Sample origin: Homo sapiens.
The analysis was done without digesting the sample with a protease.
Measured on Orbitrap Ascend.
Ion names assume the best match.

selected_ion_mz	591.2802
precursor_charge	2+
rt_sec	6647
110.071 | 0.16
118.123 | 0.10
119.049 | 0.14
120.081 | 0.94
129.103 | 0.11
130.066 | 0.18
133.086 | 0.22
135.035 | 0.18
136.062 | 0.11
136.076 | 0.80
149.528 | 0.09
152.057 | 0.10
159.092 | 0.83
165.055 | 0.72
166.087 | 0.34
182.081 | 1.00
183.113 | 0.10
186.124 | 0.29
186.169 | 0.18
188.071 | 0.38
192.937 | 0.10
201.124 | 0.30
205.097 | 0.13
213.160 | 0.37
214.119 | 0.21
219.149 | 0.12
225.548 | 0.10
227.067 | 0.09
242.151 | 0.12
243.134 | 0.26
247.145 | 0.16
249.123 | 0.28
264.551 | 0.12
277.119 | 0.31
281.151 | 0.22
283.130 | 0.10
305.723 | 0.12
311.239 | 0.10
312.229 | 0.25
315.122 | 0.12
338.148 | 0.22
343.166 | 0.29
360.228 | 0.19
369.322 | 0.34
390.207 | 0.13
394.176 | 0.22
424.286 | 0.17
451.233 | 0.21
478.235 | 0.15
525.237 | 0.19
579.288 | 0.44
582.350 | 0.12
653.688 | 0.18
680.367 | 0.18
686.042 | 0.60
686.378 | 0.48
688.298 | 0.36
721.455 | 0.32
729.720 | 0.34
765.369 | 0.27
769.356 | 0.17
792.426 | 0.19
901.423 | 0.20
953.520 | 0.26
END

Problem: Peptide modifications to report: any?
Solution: No modification to report.

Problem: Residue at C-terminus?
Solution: It is tyrosine (Y).

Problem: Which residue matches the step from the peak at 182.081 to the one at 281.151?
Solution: The peaks are 99.070 apart, matching valine (V) with residue mass 99.068.

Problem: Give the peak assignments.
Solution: 182.08 y1, 281.15 y2, 277.12 b2, 525.24 b4, 688.30 b5, 901.42 b7, 769.36 b6-H2O, 249.12 a2, 120.08 immonium F, 136.08 immonium Y

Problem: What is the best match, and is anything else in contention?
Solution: FEFTYVNVY, probability 99%

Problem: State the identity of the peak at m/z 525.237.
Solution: The ion b4 gives the peak at m/z 525.237; it corresponds to the first 4 residues (FEFT), charge 1+.